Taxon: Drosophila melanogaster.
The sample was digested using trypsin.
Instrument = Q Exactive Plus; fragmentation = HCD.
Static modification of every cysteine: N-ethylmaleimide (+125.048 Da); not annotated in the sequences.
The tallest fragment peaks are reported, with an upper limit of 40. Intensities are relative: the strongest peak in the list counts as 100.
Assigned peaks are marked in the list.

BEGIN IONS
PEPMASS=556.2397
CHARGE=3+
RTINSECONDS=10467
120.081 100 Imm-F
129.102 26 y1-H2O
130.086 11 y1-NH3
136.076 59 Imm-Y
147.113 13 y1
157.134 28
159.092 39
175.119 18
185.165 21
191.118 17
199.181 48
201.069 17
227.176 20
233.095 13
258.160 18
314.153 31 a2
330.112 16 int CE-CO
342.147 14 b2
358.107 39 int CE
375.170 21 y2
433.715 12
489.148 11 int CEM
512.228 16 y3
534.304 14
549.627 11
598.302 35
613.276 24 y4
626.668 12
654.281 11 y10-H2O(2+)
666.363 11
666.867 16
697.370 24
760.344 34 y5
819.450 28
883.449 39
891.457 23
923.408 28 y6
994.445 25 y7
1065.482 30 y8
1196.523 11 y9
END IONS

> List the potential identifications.
LCEMAAYFTHCK
Match probability: 99%

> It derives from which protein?
Coatomer subunit alpha (alphaCOP, O77285), residues 1094 to 1105.

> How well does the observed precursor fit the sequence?
Error -1.0 ppm vs. calculated m/z 556.2403.